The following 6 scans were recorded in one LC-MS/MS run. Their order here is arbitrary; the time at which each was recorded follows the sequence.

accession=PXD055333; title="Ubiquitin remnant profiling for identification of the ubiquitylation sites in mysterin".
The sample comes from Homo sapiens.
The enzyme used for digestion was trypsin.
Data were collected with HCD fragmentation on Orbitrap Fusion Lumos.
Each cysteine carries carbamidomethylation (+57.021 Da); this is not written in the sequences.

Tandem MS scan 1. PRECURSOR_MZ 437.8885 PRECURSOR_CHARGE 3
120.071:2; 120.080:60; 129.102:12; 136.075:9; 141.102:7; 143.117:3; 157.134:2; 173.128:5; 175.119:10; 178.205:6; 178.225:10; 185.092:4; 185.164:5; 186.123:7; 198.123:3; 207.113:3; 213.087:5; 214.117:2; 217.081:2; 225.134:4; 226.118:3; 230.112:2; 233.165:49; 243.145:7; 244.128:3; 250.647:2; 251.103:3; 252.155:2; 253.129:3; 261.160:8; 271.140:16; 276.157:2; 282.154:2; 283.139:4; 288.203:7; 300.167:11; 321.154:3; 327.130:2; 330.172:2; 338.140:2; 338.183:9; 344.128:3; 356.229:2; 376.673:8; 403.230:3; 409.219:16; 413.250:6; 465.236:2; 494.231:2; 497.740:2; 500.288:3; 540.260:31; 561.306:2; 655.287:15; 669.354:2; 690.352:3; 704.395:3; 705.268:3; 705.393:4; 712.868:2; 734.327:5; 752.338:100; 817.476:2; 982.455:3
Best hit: FIGK(+114.04)PDMAYR
Confidence: 99%
Labelled peaks: 120.08 [imm F] | 136.08 [imm Y] | 175.12 [y1] | 185.09 [int PD-CO] | 213.09 [int PD] | 233.17 [a2] | 261.16 [b2] | 300.17 [b3-H2O] | 321.15 [y2-NH3] | 338.18 [y2] | 344.13 [int PDM] | 376.67 [y6++] | 409.22 [y3] | 413.25 [int IGK(+114.04)] | 497.74 [y7++] | 540.26 [y4] | 655.29 [y5] | 734.33 [y6-H2O] | 752.34 [y6]
Eluted at 52.5 min

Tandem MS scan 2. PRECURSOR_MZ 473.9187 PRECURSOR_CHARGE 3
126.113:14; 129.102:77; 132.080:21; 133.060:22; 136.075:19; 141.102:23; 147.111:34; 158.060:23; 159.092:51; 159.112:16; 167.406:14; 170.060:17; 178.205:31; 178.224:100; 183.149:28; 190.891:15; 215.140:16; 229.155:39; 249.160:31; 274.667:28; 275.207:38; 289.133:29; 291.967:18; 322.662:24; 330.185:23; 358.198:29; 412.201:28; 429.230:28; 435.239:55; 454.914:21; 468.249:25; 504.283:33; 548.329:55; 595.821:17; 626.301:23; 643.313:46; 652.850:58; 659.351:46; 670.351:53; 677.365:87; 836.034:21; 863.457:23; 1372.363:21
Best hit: WK(+114.04)QSVELCKK
Confidence: 99%
Labelled peaks: 129.10 [y1-H2O] | 147.11 [y1] | 159.09 [imm W] | 274.67 [y4++] | 275.21 [y2] | 322.66 [b4++] | 330.19 [y5-H2O++] | 412.20 [b2-NH3] | 429.23 [b2] | 435.24 [y3] | 468.25 [prec-NH3+++] | 548.33 [y4] | 626.30 [b4-H2O] | 659.35 [y5-H2O] | 677.37 [y5] | 863.46 [y7]
Eluted at 39.5 min

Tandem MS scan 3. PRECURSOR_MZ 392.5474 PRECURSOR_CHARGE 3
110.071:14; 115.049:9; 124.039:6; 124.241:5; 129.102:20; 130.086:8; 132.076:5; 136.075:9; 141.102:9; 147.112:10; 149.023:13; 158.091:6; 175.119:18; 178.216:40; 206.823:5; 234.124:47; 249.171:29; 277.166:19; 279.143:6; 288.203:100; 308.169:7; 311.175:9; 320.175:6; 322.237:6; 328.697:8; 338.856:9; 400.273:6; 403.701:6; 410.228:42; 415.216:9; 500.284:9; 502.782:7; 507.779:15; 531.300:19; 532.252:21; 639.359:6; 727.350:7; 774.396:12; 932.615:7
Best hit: NK(+114.04)YRPDLR
Confidence: 99%
Labelled peaks: 136.08 [imm Y] | 158.09 [y1-NH3] | 175.12 [y1] | 288.20 [y2] | 328.70 [y5++] | 410.23 [y6++] | 500.28 [y4] | 531.30 [y7++] | 532.25 [int YRPD] | 639.36 [y5-NH3]
Eluted at 34.5 min

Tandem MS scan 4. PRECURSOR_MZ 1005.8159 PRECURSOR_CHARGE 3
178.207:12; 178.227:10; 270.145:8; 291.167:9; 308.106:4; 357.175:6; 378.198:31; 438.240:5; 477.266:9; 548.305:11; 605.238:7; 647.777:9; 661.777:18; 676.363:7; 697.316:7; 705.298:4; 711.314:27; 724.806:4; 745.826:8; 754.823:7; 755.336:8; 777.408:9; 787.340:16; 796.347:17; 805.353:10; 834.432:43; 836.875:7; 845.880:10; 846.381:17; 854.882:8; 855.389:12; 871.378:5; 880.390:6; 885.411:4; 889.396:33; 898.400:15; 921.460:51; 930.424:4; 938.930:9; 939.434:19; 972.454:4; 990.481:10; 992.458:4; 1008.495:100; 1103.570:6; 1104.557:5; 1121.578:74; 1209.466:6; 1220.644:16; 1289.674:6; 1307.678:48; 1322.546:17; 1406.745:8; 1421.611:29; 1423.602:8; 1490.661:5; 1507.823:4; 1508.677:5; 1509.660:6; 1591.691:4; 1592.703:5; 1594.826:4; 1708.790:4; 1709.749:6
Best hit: FCK(+114.04)YEHDDIVSTVSVLSSGTQAVSGSK
Confidence: 99%
Labelled peaks: 291.17 [y3] | 308.11 [b2] | 378.20 [y4] | 477.27 [y5] | 548.31 [y6] | 605.24 [b8++] | 661.78 [b9++] | 676.36 [y7] | 711.31 [b10++] | 745.83 [b11-H2O++] | 754.82 [b11++] | 777.41 [y8] | 796.35 [b12-H2O++] | 805.35 [b12++] | 834.43 [y9] | 845.88 [b13-H2O++] | 846.38 [b13-NH3++] | 854.88 [b13++] | 855.39 [b13++ 13C] | 889.40 [b14-H2O++] | 898.40 [b14++] | 921.46 [y10] | 938.93 [b15-H2O++] | 939.43 [b15-NH3++] | 990.48 [y11-H2O] | 1008.50 [y11] | 1103.57 [y12-H2O] | 1104.56 [y12-NH3] | 1121.58 [y12] | 1209.47 [b8] | 1220.64 [y13] | 1289.67 [y14-H2O] | 1307.68 [y14] | 1322.55 [b9] | 1406.75 [y15] | 1421.61 [b10] | 1591.69 [b12-H2O] | 1592.70 [b12-H2O 13C] | 1594.83 [y17]
Eluted at 73.3 min

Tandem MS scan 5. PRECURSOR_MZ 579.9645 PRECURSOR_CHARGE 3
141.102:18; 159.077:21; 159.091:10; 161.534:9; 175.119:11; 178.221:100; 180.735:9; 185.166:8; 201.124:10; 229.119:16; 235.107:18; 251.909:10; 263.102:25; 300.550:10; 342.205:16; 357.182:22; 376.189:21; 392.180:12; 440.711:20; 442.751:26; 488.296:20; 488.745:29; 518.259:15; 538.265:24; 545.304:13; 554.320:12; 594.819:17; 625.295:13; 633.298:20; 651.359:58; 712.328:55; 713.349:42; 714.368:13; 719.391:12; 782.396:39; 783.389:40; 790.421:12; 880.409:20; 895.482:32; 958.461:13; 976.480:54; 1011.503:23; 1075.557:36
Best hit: GTYDILVTK(+114.04)DNQTR
Confidence: 99%
Labelled peaks: 159.08 [b2] | 175.12 [y1] | 342.21 [int DIL] | 392.18 [int YDI] | 488.75 [y7++] | 518.26 [y4] | 594.82 [y9++] | 633.30 [y5] | 651.36 [y10++] | 782.40 [b13++] | 790.42 [y12++] | 958.46 [y7-H2O] | 976.48 [y7] | 1075.56 [y8]
Eluted at 55.0 min

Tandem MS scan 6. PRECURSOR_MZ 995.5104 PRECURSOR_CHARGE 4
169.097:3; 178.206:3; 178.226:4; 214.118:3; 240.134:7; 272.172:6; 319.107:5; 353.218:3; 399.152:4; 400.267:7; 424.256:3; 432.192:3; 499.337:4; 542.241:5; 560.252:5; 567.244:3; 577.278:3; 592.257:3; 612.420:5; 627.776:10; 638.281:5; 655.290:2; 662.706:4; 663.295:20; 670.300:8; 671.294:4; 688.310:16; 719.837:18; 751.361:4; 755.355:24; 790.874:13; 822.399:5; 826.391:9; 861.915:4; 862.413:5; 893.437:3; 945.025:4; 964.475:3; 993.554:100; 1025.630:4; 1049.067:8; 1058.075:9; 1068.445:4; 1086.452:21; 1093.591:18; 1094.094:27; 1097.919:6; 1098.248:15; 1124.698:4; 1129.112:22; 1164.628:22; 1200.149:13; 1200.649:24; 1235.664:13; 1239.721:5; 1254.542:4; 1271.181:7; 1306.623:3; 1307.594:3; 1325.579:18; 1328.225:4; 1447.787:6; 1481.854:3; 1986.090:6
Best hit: CGTLGAQPDGEPAALAAAAAAEPPFYK(+114.04)DVWQVIVKPR
Confidence: 99%
Labelled peaks: 169.10 [int PA] | 214.12 [int AAA] | 240.13 [int PAA] | 272.17 [y2] | 319.11 [b3] | 353.22 [int PAAL] | 399.15 [int PDGE] | 400.27 [y3] | 424.26 [int PAALA] | 432.19 [b4] | 499.34 [y4] | 542.24 [b6-H2O] | 560.25 [b6] | 567.24 [int PDGEPA] | 612.42 [y5] | 662.71 [y15+++] | 670.30 [b7-H2O] | 688.31 [b7] | 862.41 [int PPFYK(+114.04)D] | 945.03 [y14++] | 993.55 [y15++] | 1025.63 [y8] | 1049.07 [y16-H2O++] | 1058.08 [y16++] | 1068.45 [b11-H2O] | 1086.45 [b11] | 1093.59 [y17++] | 1094.09 [y17++ 13C] | 1097.92 [y30+++] | 1098.25 [y30+++ 13C] | 1124.70 [y9] | 1129.11 [y18++] | 1164.63 [y19++] | 1200.15 [y20++] | 1200.65 [y20++ 13C] | 1235.66 [y21++] | 1239.72 [y10] | 1254.54 [b13] | 1271.18 [y22++] | 1325.58 [b14] | 1481.85 [y11] | 1986.09 [y15]
Eluted at 100.0 min